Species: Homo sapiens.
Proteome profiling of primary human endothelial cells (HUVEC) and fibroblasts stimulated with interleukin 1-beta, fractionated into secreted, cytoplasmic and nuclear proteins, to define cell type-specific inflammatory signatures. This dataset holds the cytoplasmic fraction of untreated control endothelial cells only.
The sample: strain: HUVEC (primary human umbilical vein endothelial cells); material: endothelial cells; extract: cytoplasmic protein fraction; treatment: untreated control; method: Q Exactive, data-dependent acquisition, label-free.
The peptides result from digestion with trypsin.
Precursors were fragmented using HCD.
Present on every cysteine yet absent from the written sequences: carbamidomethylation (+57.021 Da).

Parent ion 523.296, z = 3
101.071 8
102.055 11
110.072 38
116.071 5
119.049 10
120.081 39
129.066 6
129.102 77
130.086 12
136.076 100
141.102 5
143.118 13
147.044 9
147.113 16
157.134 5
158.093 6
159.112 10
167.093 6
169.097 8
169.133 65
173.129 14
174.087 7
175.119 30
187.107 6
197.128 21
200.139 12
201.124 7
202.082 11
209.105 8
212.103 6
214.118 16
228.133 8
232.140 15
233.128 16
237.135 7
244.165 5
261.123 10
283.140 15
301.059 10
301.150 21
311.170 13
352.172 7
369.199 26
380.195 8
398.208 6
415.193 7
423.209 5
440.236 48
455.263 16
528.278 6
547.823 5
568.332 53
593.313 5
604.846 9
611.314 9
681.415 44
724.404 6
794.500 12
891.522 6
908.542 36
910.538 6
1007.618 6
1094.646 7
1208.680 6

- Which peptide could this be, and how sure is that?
  YPVNSVNILKAHGR
Certainty: very strong, 99%

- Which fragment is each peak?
  y1 = 175.119 | y2 = 232.140 | y3 = 369.199 | y4 = 440.236 | y5 = 568.332 | y6 = 681.415 | y7 = 794.500 | y8 = 908.542 | y9 = 1007.618 | y10 = 1094.646 | y10++ = 547.823 | y11 = 1208.680 | y11++ = 604.846 | b2 = 261.123 | y1-NH3 = 158.093 | y3-NH3 = 352.172 | y4-NH3 = 423.209 | y8-NH3 = 891.522 | a2 = 233.128 | int SV-CO = 159.112 | int SV-H2O = 169.097 | int PV-CO = 169.133 | int NS-CO = 174.087 | int SV = 187.107 | int PV = 197.128 | int KA = 200.139 | int NS = 202.082 | int AH = 209.105 | int VN = 214.118 | int NI = 228.133 | int VNS-H2O = 283.140 | int VNS = 301.150 | int PVN = 311.170 | int NSVN = 415.193 | int PVNSVN = 611.314 | immonium H = 110.072 | immonium Y = 136.076

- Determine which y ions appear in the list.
  y1, y2, y3, y4, y5, y6, y7, y8, y9, y10 and y11.